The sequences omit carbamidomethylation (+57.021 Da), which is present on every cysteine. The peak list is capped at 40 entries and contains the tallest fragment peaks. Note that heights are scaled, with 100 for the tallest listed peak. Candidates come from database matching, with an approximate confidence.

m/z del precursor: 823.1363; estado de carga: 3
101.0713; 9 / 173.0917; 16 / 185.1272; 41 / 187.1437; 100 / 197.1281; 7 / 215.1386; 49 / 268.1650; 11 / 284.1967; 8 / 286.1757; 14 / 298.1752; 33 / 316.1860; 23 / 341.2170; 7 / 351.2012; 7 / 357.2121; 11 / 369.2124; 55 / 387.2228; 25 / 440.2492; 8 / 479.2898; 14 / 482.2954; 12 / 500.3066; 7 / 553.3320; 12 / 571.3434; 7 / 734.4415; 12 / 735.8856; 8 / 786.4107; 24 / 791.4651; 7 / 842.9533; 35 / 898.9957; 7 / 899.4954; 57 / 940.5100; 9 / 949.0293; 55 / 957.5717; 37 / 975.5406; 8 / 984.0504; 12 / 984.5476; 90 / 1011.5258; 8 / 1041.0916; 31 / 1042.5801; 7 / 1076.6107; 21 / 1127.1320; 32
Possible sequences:
1) TLTAIAVILTNFHDGR[+10.0083]PLPIER[+10.0083] - 99%
Calculated monoisotopic mass: 2466.3862 Da
Precursor error: +0.4 ppm
Matched intensity: 92%
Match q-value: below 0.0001
Source protein: Helicase-like transcription factor (HLTF, Q14527)
Species: Homo sapiens
Neutral mass: 2466.387 Da
Residues whose order the peaks leave open: T1-L2, N11-D14, G15-R16, P17-E21
Assignments:
185.13,y_1 +R[+10.0083]
734.44,y_6
957.57,y_8 +GR[+10.0083]
479.29,y_8 2+
735.89,y_12 2+
786.41,y_13 2+ +T
842.95,y_14 2+ +L
899.50,y_15 2+ +I
949.03,y_16 2+ +V
984.55,y_17 2+ +A
1041.09,y_18 2+ +I
1076.61,y_19 2+ +A
1127.13,y_20 2+ +T
215.14,b_2 +TL
316.19,b_3 +T
387.22,b_4 +A
500.31,b_5 +I
571.34,b_6 +A
940.51,y_16-NH3 2+
975.54,y_17-H2O 2+
197.13,b_2-H2O
298.18,b_3-H2O
369.21,b_4-H2O
482.30,b_5-H2O
553.33,b_6-H2O
187.14,a_2
173.09,internal TA
268.17,internal LTA-H2O
284.20,internal IAV
286.18,internal LTA
357.21,internal TAIA

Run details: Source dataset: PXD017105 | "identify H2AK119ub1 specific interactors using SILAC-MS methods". The sample was taken from Homo sapiens. Sample conditions: strain: HEK293T; material: nuclear extract pull-down; extract: mononucleosome pull-down, in-gel digest; bait: H2AK119ub1 mononucleosome and unmodified H2A mononucleosome mixed. The peptides come from proteins digested with trypsin. How were the spectra acquired? On Q Exactive, using HCD.